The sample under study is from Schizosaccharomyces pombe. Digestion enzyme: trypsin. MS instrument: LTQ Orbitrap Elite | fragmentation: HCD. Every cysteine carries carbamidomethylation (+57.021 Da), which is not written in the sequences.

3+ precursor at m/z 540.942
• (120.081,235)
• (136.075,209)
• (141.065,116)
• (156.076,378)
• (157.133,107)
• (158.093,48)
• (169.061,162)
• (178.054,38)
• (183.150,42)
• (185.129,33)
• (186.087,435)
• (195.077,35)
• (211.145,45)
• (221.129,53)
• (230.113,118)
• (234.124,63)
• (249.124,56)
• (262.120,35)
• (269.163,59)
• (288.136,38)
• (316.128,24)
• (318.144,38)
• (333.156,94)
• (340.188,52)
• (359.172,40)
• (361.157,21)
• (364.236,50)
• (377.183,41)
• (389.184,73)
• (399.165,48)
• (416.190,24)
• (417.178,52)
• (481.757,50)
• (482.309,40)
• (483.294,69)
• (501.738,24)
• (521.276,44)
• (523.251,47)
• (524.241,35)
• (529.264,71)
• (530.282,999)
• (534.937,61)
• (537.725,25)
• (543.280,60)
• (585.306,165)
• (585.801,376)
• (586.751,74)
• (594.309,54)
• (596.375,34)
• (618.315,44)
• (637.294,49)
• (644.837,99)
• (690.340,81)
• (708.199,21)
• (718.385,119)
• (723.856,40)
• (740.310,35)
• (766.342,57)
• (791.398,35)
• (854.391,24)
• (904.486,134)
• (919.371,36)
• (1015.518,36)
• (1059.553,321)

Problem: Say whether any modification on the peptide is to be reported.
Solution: Nope.

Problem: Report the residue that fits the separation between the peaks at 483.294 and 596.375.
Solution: Delta = 113.081; match: leucine or isoleucine (L/I) (residue mass 113.084).

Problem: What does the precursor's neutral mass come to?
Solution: The value is 1619.804 Da, the product of (m/z − 1.00728) and 3.

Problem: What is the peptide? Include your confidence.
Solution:
1. ANFTQPGGDHLTLLH (prob. 0.99)

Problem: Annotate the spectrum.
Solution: 120.081 [F immonium], 156.076 [y1], 158.093 [a2], 169.061 [b2-NH3], 186.087 [b2], 221.129 [int(FT-CO)], 230.113 [int(TQ)], 234.124 [int(NF-CO)], 249.124 [int(FT)], 262.120 [int(NF)], 269.163 [y2], 316.128 [b3-NH3], 333.156 [b3], 359.172 [int(FTQ-H2O)], 364.236 [y3-H2O], 377.183 [int(FTQ)], 416.190 [b4-H2O], 417.178 [b4-NH3], 481.757 [y9++], 483.294 [y4], 521.276 [y10-H2O++], 530.282 [y10++], 534.937 [parent-H2O+++], 585.306 [y11-H2O++], 585.801 [y11-NH3++], 594.309 [y11++], 596.375 [y5], 644.837 [y12++], 1059.553 [y10]

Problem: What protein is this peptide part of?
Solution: Pre-mRNA-splicing factor ATP-dependent RNA helicase-like protein cdc28 (cdc28, Q10752), residues 888 to 902.